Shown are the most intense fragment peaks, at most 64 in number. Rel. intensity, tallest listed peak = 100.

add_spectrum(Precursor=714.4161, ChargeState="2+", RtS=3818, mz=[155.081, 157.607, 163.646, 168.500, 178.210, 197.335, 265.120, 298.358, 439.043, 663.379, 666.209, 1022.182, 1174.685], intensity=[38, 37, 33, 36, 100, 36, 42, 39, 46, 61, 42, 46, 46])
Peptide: GPVVEALVGLGFAAK
How sure: 60%
Labelled peaks: 663.379 (y7), 1174.685 (y12), 155.081 (b2)

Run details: Sample species: Mycolicibacterium smegmatis. Sample conditions: material: cells; genotype: ApeB-FLAG; treatment: anhydrotetracycline induction; dose: 10 ng/mL anhydrotetracycline; time: exponential phase (6 h); medium: Middlebrook 7H9 with 0.2% glycerol and 0.05% Tween 80; extract: anti-FLAG immunoprecipitation eluate. Digestion of the proteins employed trypsin. The instrument was Orbitrap Fusion Lumos, and the fragmentation method was HCD.